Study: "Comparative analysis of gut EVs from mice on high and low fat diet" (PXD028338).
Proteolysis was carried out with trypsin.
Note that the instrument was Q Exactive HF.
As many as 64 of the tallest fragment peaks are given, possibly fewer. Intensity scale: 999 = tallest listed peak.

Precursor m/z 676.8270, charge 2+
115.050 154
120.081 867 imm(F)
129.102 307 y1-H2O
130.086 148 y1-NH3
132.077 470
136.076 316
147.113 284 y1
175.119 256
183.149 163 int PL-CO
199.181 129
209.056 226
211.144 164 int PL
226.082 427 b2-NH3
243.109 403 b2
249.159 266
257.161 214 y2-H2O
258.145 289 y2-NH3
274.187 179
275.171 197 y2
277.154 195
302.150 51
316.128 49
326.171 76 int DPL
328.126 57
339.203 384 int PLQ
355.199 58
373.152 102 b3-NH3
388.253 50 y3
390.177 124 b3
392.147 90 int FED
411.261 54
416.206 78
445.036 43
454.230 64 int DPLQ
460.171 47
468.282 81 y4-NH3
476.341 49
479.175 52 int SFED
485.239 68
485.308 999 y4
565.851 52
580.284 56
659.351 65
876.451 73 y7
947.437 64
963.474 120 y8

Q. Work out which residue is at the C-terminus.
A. The residue is lysine (K).

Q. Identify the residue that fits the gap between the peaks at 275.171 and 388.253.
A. For a gap of 113.082, the match is leucine or isoleucine (L/I), with residue mass 113.084.

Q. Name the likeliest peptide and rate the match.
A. NQFSFEDPLQK (confidence 99%)